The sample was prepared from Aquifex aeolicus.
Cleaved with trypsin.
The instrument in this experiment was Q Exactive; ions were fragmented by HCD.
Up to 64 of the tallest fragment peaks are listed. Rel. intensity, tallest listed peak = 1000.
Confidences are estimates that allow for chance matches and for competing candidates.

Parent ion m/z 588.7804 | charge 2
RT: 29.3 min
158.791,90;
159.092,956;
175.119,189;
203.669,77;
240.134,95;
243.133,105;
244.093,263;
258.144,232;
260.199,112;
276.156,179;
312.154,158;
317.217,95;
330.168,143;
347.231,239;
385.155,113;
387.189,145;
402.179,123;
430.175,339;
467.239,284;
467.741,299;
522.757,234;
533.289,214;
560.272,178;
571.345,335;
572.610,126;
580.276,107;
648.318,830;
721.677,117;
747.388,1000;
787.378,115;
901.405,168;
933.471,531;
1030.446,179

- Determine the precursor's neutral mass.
  A neutral mass of 1175.546 Da follows from (m/z − 1.00728) × 2.

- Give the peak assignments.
  imm. W	159.092
b3+	244.093
y2-H2O+	258.144
y2+	276.156
y3-H2O+	387.189
a4+	402.179
b4+	430.175
y7++	467.239
y7++ isotope	467.741
y8-H2O++	522.757
y4+	533.289
y9++	560.272
prec-NH3++	580.276
y5+	648.318
y6+	747.388
b8+	901.405
y7+	933.471
b9+	1030.446

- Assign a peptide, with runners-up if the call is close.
  GGEWVDKEEK
Posterior probability: 99%

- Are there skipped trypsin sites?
  1: after K7.